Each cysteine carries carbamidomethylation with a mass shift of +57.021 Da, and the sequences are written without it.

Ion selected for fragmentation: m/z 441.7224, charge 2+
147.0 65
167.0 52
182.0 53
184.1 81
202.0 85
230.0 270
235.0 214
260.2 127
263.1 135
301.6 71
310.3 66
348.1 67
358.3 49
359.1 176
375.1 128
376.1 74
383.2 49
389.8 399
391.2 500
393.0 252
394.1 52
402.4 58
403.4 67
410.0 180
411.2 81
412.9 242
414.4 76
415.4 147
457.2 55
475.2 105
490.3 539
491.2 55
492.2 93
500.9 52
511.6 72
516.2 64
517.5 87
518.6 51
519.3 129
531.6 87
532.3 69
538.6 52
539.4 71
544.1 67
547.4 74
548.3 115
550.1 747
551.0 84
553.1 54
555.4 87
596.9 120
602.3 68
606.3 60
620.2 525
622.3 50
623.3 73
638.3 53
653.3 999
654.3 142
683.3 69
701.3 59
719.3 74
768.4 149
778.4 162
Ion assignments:
147.0	y1
202.0	a2
230.0	b2
260.2	y2
375.1	b3-H2O
391.2	y3
393.0	b3
394.1	b3 iso1
475.2	b4-NH3
490.3	y4
491.2	y4 iso1
492.2	b4
606.3	b5-NH3
623.3	b5
653.3	y5
654.3	y5 iso1
719.3	b6-NH3
768.4	y6
Call: NDYVMLK
Match confidence: very strong
Modifications: none
Bond coverage: 6 of 6
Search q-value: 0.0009
Neutral mass: 881.430 Da
Order not fixed by the main ion series: none

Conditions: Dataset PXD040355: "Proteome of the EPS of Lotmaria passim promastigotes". Peptides were produced with trypsin as the protease. Acquisition: CID on LTQ Orbitrap Velos. Expect fragment mass errors of up to 0.5 m/z.